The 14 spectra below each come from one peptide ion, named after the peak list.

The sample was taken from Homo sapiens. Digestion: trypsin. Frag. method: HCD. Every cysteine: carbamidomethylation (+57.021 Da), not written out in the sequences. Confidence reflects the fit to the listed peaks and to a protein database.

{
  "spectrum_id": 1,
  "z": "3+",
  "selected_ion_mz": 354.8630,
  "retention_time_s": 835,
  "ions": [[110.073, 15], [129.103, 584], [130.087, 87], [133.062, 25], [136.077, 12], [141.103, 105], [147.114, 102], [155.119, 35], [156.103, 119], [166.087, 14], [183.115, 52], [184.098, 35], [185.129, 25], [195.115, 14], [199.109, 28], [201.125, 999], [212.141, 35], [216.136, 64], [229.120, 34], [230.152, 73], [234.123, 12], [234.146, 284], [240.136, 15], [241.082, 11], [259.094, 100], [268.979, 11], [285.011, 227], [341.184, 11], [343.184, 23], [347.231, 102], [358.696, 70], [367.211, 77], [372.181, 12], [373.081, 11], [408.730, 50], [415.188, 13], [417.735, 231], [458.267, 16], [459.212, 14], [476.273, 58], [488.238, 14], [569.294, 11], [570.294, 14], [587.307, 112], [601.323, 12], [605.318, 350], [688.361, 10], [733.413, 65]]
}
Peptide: DITKEEISK, probability 0.99
Chemical formula: C45H79N11O18
Share of listed intensity explained: 81%
Protein match: ELMO domain-containing protein 1 (ELMOD1, Q8N336)
Fragment ions:
  201.125 a2
  129.103 y1-H2O
  605.318 y5
  234.146 y2
  417.735 y7²⁺
  587.307 b5
  347.231 y3
  147.114 y1
  259.094 internal EE
  130.087 y1-NH3
  367.211 y6²⁺
  230.152 internal TK
  358.696 y6-NH3²⁺
  733.413 y6
  216.136 y2-H2O
  476.273 y4
  408.730 y7-H2O²⁺
  212.141 internal TK-H2O
  229.120 b2
  458.267 b4
  459.212 internal EEIS
  488.238 internal TKEE
  372.181 internal EEI
  241.082 internal EE-H2O
  569.294 b5-H2O

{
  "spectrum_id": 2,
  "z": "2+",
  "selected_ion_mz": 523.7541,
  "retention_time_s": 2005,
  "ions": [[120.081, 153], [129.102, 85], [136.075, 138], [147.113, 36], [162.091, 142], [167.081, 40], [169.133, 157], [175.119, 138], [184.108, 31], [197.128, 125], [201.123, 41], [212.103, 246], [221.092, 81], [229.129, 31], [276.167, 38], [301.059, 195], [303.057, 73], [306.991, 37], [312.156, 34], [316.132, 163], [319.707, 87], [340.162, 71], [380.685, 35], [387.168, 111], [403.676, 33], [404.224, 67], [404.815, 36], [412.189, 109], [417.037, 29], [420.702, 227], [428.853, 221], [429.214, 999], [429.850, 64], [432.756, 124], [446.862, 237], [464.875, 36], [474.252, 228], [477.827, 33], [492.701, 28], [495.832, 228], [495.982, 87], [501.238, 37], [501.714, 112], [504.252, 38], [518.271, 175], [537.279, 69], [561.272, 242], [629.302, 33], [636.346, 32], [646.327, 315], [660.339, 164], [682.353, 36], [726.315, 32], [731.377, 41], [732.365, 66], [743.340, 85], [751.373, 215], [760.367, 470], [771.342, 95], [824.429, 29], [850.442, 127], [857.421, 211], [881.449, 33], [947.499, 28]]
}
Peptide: [+42.0106]-FPNQNQTR, probability 0.99
Chemical formula: C44H67N15O15
Share of listed intensity explained: 46%
Protein match: Cytochrome c oxidase subunit 6B1 (COX6B1, P14854)
Fragment ions:
  429.214 y7²⁺
  760.367 y6
  646.327 y5
  212.103 internal PN
  420.702 y7-NH3²⁺
  857.421 y7
  518.271 y4
  120.081 Imm-F
  162.091 a1
  175.119 y1
  771.342 b6
  743.340 y6-NH3
  340.162 internal PNQ
  404.224 y3
  276.167 y2
  501.238 y4-NH3
  380.685 y6²⁺
  629.302 y5-NH3
  184.108 internal PN-CO

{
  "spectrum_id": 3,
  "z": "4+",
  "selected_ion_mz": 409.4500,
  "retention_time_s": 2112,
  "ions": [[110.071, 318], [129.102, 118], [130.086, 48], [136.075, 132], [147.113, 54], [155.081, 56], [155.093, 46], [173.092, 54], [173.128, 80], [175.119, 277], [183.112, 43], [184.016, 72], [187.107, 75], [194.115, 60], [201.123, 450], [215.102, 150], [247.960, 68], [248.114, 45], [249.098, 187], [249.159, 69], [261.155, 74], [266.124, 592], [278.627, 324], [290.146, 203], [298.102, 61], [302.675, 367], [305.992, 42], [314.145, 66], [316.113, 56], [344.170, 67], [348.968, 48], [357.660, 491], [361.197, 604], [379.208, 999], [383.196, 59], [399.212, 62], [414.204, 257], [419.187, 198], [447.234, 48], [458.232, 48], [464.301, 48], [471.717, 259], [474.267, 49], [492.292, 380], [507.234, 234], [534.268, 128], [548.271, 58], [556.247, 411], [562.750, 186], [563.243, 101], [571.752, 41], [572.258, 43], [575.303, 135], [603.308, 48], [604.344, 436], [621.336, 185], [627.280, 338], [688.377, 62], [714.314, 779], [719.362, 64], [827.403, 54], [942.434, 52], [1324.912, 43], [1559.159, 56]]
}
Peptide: HQLLEADISAHEDR via the M+1 peak, probability 0.90
Chemical formula: C68H108N22O25
Share of listed intensity explained: 74%
Protein match: Spectrin alpha chain, non-erythrocytic 1 (SPTAN1, Q13813)
Fragment ions:
  379.208 b3
  714.314 y6
  361.197 b3-H2O
  266.124 b2
  357.660 y6²⁺
  201.123 internal IS
  556.247 y4
  492.292 b4
  627.280 y5
  278.627 y4²⁺
  110.071 Imm-H
  175.119 y1
  471.717 y8²⁺
  414.204 y7²⁺
  507.234 y9²⁺
  290.146 y2
  419.187 y3
  249.098 b2-NH3
  562.750 y10-H2O²⁺
  621.336 b5
  563.243 y10-NH3²⁺
  173.128 internal IS-CO
  314.145 y5²⁺
  298.102 internal EAD-H2O
  316.113 internal EAD
  827.403 y7
  942.434 y8
  248.114 b2-H2O
  572.258 y10²⁺ iso1
  183.112 internal IS-H2O
  571.752 y10²⁺

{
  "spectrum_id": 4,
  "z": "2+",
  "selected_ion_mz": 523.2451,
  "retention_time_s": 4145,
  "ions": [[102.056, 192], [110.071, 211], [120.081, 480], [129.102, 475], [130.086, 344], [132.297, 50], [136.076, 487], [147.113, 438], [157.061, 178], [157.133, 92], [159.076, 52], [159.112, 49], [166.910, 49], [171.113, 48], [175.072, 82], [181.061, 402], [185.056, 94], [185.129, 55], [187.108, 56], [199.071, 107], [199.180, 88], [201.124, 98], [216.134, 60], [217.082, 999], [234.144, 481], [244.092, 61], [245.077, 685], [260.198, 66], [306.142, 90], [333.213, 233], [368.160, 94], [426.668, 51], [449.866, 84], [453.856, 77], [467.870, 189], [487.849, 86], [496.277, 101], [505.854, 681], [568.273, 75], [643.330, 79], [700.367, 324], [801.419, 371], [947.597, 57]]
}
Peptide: DETGFYVSK, probability 0.99
Chemical formula: C47H68N10O17
Share of listed intensity explained: 66%
Protein match: Serine/threonine-protein kinase/endoribonuclease IRE2 (ERN2, Q76MJ5)
Fragment ions:
  217.082 a2
  245.077 b2
  136.076 Imm-Y
  234.144 y2
  120.081 Imm-F
  129.102 y1-H2O
  147.113 y1
  801.419 y7
  130.086 y1-NH3
  700.367 y6
  333.213 y3
  102.056 Imm-E
  496.277 y4
  368.160 internal GFY
  306.142 internal TGF
  216.134 y2-H2O
  187.108 internal VS
  159.076 internal TG
  159.112 internal VS-CO

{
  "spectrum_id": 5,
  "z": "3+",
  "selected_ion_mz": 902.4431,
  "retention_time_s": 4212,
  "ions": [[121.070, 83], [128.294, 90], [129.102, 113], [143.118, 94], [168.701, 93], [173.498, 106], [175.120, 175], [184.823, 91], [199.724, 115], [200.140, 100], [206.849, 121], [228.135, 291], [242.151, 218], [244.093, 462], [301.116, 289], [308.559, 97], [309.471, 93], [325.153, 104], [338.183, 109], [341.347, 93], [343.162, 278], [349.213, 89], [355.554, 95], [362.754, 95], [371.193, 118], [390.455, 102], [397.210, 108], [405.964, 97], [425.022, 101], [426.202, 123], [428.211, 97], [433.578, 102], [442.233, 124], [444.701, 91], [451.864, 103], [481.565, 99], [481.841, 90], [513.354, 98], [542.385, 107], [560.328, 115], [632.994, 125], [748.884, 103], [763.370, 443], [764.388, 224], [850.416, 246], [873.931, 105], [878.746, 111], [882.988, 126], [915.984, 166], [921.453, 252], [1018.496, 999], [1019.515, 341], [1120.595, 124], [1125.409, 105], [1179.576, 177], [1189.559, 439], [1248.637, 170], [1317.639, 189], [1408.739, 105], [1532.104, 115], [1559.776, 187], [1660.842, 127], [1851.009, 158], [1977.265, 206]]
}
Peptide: NEGVYTAIAVQEIQGNPASPAQEYR, probability 0.90
Chemical formula: C117H181N33O41
Share of listed intensity explained: 38%
Protein match: Proline-serine-threonine phosphatase-interacting protein 1 (PSTPIP1, O43586)
Fragment ions:
  1018.496 y9
  244.093 b2
  763.370 y6
  1189.559 y11
  301.116 b3
  921.453 y8
  850.416 y7
  1317.639 y12
  175.120 y1
  426.202 internal PAQE
  371.193 internal QEI
  338.183 y2
  325.153 y5-NH3²⁺

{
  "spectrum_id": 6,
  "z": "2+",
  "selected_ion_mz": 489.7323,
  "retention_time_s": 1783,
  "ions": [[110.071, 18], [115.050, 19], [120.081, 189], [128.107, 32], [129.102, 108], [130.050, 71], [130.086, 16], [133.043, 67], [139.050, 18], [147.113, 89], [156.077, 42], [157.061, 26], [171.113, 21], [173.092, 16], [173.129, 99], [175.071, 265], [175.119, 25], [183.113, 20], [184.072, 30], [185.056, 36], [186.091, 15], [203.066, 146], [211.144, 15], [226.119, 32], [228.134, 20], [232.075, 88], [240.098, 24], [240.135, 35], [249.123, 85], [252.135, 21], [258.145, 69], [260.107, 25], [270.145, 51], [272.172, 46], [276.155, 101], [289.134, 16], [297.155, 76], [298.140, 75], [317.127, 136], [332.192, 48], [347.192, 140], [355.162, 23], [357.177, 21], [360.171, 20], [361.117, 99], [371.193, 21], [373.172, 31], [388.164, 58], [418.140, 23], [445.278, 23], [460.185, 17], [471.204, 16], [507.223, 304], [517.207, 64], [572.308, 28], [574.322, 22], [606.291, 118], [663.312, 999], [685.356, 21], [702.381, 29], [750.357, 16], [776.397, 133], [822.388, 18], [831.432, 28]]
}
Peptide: DSIGVCAEK, probability 0.99
Chemical formula: C39H67N11O16S
Share of listed intensity explained: 69%
Protein match: Cytokine receptor-like factor 3 (CRLF3, Q8IUI8)
Fragment ions:
  663.312 y6
  507.223 y4
  175.071 a2
  203.066 b2
  347.192 y3
  317.127 internal GVC
  776.397 y7
  606.291 y5
  129.102 y1-H2O
  276.155 y2
  361.117 internal CAE
  147.113 y1
  232.075 internal CA
  298.140 b3-H2O
  258.145 y2-H2O
  133.043 Imm-C(cam)
  388.164 internal GVCA
  185.056 b2-H2O
  373.172 b4
  260.107 internal VC
  355.162 b4-H2O
  171.113 internal IG
  460.185 internal VCAE
  130.086 y1-NH3

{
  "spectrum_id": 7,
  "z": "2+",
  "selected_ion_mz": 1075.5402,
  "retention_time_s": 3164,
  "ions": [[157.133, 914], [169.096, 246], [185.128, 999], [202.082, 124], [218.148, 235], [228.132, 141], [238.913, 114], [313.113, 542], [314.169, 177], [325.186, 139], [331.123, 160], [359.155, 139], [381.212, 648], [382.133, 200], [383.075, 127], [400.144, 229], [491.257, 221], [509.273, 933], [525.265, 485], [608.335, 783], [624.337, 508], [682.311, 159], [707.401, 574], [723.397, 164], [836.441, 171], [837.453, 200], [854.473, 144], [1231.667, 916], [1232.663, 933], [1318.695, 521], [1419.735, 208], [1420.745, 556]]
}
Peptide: AIESNSQTSPLNAEVVQYAK via the M+1 peak, probability 0.90
Chemical formula: C92H149N25O34
Share of listed intensity explained: 82%
Protein match: F-box/LRR-repeat protein 4 (FBXL4, Q9UKA2)
Fragment ions:
  185.128 b2
  509.273 y4
  1232.663 y11 iso1
  1231.667 y11
  157.133 a2
  608.335 y5
  381.212 y3
  707.401 y6
  1420.745 y13 iso1
  313.113 internal ESN-H2O
  1318.695 y12
  525.265 internal PLNAE
  218.148 y2
  491.257 y4-H2O
  1419.735 y13
  314.169 b3
  836.441 y7
  331.123 internal ESN
  228.132 internal LN
  325.186 internal PLN
  202.082 internal SN

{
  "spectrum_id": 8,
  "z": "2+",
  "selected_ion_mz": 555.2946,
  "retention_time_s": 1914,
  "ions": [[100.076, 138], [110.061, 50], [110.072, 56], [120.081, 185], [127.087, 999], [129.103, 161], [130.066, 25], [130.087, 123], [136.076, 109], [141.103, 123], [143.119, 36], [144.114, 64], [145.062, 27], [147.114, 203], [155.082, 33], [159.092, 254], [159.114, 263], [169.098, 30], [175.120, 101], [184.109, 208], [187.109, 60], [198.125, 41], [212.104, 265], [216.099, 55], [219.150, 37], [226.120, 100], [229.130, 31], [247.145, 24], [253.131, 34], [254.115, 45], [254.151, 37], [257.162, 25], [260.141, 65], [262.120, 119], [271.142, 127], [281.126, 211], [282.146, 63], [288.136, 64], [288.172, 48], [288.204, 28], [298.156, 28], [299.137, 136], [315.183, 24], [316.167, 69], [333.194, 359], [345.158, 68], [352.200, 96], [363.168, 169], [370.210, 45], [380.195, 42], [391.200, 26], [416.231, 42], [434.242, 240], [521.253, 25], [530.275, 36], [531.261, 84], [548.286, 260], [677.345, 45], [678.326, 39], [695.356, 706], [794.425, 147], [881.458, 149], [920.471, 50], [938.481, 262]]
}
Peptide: [+43.0058]-KGSVFNTWK, probability 0.99
Chemical formula: C51H76N14O14
Share of listed intensity explained: 64%
Protein match: Pleckstrin (PLEK, P08567)
Fragment ions:
  695.356 y5
  333.194 y2
  212.104 b2-NH3
  159.114 internal SV-CO
  938.481 y8
  548.286 y4
  159.092 Imm-W
  434.242 y3
  147.114 y1
  120.081 Imm-F
  363.168 internal FNT
  129.103 y1-H2O
  881.458 y7
  794.425 y6
  299.137 b3-NH3
  130.087 y1-NH3
  262.120 internal FN
  531.261 y4-NH3
  316.167 b3
  345.158 internal FNT-H2O
  260.141 internal TW-CO
  288.136 internal TW
  144.114 a1
  187.109 internal SV
  216.099 internal NT
  920.471 y8-H2O
  677.345 y5-H2O
  380.195 b7-H2O²⁺
  416.231 y3-H2O
  678.326 y5-NH3
  219.150 internal VF-CO
  530.275 y4-H2O
  229.130 b2
  169.098 internal SV-H2O
  298.156 b3-H2O
  145.062 internal GS
  391.200 internal GSVF
  247.145 internal VF
  315.183 y2-H2O

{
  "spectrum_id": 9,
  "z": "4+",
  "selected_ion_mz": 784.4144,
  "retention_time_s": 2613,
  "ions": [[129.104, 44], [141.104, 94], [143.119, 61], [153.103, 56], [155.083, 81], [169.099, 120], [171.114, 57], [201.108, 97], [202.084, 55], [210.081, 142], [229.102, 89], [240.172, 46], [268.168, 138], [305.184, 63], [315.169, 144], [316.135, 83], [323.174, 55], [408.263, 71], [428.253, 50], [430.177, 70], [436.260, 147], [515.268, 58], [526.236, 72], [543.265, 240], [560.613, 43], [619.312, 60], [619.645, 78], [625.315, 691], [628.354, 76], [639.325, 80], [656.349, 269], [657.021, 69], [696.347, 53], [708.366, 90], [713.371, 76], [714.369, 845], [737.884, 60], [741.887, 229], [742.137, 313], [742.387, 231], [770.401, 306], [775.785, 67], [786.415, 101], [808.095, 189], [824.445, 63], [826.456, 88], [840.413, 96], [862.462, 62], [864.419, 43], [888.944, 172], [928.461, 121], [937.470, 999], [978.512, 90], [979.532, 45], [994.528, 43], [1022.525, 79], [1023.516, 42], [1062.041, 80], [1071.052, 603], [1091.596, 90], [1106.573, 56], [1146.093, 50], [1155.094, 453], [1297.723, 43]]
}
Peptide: VAPMSNLLPAPGLPPHGQQAKEDHTKDASK, probability 0.90
Chemical formula: C136H220N40O43S
Share of listed intensity explained: 86%
Protein match: AT-rich interactive domain-containing protein 3B (ARID3B, Q8IVW6)
Fragment ions:
  937.470 y17²⁺
  714.369 y20³⁺
  625.315 y17³⁺
  1071.052 y20²⁺
  1155.094 y22²⁺
  742.137 y28⁴⁺ iso1
  770.401 y22³⁺
  656.349 internal PMSNLL
  543.265 internal PMSNL
  742.387 y28⁴⁺ iso2
  741.887 y28⁴⁺
  808.095 y23³⁺
  888.944 y16²⁺
  436.260 internal PAPGL
  315.169 internal SNL
  268.168 b3
  928.461 y17-H2O²⁺
  169.099 internal AP
  786.415 y7
  201.108 internal PM-CO
  840.413 y15²⁺
  141.104 internal AP-CO
  1091.596 b11
  229.102 internal PM
  826.456 b8
  316.135 internal PMS
  155.083 internal PG
  1062.041 y20-H2O²⁺
  1022.525 y19²⁺
  713.371 b7
  430.177 internal PMSN
  305.184 y3
  143.119 a2
  171.114 b2
  153.103 b2-H2O
  1106.573 y21²⁺
  202.084 internal SN
  323.174 internal PAPG
  696.347 b7-NH3
  428.253 internal SNLL
  1146.093 y22-H2O²⁺
  240.172 a3
  129.104 y1-H2O
  560.613 y15³⁺

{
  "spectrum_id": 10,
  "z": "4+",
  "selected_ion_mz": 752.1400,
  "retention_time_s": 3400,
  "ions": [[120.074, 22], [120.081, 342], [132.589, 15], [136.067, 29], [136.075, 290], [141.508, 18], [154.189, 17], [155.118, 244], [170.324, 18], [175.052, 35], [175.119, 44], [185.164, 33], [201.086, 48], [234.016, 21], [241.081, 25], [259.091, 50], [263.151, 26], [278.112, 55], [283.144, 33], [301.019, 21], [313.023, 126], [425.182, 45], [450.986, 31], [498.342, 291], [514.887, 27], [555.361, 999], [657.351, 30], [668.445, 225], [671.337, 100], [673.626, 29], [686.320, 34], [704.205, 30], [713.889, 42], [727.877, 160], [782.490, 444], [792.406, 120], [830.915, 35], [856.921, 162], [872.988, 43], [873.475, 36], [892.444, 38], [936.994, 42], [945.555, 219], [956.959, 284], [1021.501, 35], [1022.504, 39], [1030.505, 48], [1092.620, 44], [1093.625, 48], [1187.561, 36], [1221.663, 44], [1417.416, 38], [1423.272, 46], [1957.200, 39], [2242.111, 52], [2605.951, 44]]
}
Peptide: [+42.0106]-LVLDKDMAEEGVLEEAEFYNIGPLIR, probability 0.90
Chemical formula: C135H213N31O44S
Share of listed intensity explained: 59%
Protein match: BTB/POZ domain-containing protein KCTD17 (KCTD17, Q8N5Z5)
Fragment ions:
  555.361 y5
  782.490 y7
  120.081 Imm-F
  498.342 y4
  136.075 Imm-Y
  668.445 y6
  945.555 y8
  278.112 internal YN
  259.091 internal EE
  201.086 internal AE
  1093.625 y9 iso1
  425.182 internal FYN
  1092.620 y9
  1221.663 y10
  175.119 y1
  241.081 internal EE-H2O

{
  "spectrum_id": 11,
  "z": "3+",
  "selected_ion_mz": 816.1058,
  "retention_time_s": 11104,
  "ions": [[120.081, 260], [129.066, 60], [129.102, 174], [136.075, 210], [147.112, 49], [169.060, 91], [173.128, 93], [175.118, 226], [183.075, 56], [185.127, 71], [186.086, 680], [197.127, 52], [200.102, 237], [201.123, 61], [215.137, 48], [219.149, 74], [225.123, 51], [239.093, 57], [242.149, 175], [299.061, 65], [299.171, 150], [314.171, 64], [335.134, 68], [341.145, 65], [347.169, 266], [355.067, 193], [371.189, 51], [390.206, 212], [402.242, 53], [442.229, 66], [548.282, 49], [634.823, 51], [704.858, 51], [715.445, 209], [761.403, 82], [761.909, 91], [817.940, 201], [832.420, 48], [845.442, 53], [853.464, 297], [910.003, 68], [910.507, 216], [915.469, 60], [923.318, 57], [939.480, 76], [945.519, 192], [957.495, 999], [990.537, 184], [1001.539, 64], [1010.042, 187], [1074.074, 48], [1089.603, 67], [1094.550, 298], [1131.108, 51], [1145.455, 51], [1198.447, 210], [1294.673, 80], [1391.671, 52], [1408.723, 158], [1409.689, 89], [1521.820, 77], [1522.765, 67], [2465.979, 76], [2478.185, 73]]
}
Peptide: GQIQEAIALINSLHPELLDTNR via the M+1 peak, probability 0.90
Chemical formula: C106H177N31O35
Share of listed intensity explained: 60%
Protein match: Glucose-induced degradation protein 8 homolog (GID8, Q9NWU2)
Fragment ions:
  957.495 y8
  186.086 b2
  1094.550 y9
  853.464 y15²⁺
  175.118 y1
  910.507 y16²⁺ iso1
  390.206 y3
  817.940 y14²⁺
  945.519 y17²⁺
  1010.042 y18²⁺
  242.149 internal QI
  1408.723 y12
  299.171 b3
  173.128 internal SL-CO
  761.909 y13²⁺ iso1
  169.060 b2-NH3
  761.403 y13²⁺
  1294.673 y11
  1521.820 y13
  939.480 y8-H2O
  185.127 internal AI
  910.003 y16²⁺
  442.229 internal IQEA
  314.171 internal EAI
  1001.539 y18-NH3²⁺
  201.123 internal SL
  1391.671 y12-NH3
  371.189 internal IQE
  704.858 y12²⁺
  1074.074 y19²⁺

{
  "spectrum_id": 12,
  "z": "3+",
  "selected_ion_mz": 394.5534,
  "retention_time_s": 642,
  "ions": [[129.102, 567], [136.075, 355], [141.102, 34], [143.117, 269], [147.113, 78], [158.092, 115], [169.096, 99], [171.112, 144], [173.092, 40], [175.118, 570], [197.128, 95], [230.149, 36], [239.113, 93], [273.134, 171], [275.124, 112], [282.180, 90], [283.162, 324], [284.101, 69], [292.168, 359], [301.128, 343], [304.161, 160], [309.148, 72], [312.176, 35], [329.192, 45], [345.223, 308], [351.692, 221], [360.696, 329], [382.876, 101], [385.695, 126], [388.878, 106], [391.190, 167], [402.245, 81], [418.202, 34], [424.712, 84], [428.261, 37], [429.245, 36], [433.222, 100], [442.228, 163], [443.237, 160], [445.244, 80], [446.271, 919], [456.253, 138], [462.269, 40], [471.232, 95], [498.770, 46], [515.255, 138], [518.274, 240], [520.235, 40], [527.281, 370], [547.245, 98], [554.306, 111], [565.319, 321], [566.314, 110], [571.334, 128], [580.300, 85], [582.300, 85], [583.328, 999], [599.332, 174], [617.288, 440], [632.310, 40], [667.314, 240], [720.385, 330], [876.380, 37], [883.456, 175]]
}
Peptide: KGIYHHTGLR, probability 0.99
Chemical formula: C53H84N18O13
Share of listed intensity explained: 71%
Protein match: Dipeptidyl peptidase 1 (CTSC, P53634)
Fragment ions:
  583.328 y5
  446.271 y4
  175.118 y1
  527.281 y9²⁺
  292.168 y5²⁺
  136.075 Imm-Y
  301.128 internal YH
  720.385 y6
  360.696 y6²⁺
  283.162 y5-H2O²⁺
  565.319 y5-H2O
  345.223 y3
  143.117 internal GI-CO
  518.274 y9-H2O²⁺
  351.692 y6-H2O²⁺
  883.456 y7
  599.332 b5
  273.134 internal YH-CO
  442.228 y7²⁺
  171.112 internal GI
  571.334 a5
  158.092 y1-NH3
  275.124 internal HH
  388.878 precursor-NH3³⁺
  433.222 y7-H2O²⁺
  169.096 b2-NH3
  471.232 internal GIYH
  239.113 internal HT
  282.180 b3-NH3
  582.300 b5-NH3
  445.244 b4-NH3
  498.770 y8²⁺
  462.269 b4
  428.261 y4-H2O
  429.245 y4-NH3
  141.102 b3-H2O²⁺

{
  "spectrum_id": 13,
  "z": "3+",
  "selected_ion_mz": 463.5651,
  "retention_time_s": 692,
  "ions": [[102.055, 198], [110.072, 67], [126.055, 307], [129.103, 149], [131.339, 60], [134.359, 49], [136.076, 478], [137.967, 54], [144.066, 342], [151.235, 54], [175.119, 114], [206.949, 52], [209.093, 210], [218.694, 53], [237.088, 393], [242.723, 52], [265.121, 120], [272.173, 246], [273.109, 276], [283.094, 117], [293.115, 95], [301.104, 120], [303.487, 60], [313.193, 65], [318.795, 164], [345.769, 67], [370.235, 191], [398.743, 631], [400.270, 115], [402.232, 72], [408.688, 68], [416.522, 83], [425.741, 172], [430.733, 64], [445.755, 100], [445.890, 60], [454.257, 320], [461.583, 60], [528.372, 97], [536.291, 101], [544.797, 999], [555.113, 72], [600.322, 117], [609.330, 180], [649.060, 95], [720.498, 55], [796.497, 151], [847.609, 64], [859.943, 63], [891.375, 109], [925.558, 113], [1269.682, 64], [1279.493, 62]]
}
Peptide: [+42.0106]-EEYEGPNKKPR, probability 0.99
Chemical formula: C60H93N17O21
Share of listed intensity explained: 58%
Protein match: Splicing factor, proline- and glutamine-rich (SFPQ, P23246)
Fragment ions:
  544.797 y9²⁺
  398.743 y7²⁺
  136.076 Imm-Y
  144.066 a1
  454.257 y8-H2O²⁺
  273.109 a2
  272.173 y2
  102.055 Imm-E
  370.235 y6²⁺
  265.121 internal EY-CO
  301.104 b2
  600.322 y10-H2O²⁺
  283.094 b2-H2O
  400.270 y3
  175.119 y1
  536.291 y9-NH3²⁺
  528.372 y4
  293.115 internal EY
  313.193 y5-NH3²⁺

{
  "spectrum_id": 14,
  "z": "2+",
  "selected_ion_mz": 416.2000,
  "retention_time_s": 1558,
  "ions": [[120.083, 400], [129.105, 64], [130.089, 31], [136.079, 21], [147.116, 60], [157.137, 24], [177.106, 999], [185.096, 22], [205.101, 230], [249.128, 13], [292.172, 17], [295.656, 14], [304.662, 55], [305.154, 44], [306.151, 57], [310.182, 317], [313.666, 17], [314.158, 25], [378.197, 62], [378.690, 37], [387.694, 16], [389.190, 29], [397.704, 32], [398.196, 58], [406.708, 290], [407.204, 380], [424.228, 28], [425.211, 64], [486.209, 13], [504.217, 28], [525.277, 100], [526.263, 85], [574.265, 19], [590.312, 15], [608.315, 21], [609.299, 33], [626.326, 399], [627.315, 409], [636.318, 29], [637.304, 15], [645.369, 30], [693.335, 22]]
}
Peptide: GFTTN[+0.9840]YK, probability 0.98
Chemical formula: C38H54N8O13
Share of listed intensity explained: 73%
Protein match: Mitochondrial tRNA methylthiotransferase CDK5RAP1 (CDK5RAP1, Q96SZ6)
Fragment ions:
  177.106 a2
  627.315 y5
  120.083 Imm-F
  407.204 b4
  310.182 y2
  205.101 b2
  526.263 y4
  129.105 y1-H2O
  425.211 y3
  147.116 y1
  306.151 b3
  305.154 y5-H2O²⁺
  378.690 y6-H2O²⁺
  609.299 y5-H2O
  130.089 y1-NH3
  389.190 b4-H2O
  504.217 b5-H2O
  314.158 y5²⁺
  136.079 Imm-Y
  292.172 y2-H2O
  387.694 y6²⁺
  249.128 internal FT